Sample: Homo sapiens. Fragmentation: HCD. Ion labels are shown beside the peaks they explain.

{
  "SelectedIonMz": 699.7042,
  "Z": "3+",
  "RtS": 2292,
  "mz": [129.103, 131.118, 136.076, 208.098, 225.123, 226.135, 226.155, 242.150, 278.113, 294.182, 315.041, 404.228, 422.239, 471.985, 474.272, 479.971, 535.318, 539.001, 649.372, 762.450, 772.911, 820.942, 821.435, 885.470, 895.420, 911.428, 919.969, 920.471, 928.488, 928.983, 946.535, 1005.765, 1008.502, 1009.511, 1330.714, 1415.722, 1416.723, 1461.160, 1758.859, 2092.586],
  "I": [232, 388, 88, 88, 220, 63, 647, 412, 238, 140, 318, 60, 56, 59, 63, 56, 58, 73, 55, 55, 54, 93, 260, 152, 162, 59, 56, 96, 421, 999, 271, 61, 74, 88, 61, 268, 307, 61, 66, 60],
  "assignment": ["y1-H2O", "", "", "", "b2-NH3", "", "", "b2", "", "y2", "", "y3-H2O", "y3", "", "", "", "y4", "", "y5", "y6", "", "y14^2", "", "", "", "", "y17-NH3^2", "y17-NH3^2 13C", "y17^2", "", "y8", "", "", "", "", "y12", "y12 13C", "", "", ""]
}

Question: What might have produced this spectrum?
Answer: LQSGAPKPEENPSLNIQFK
P(correct): 99%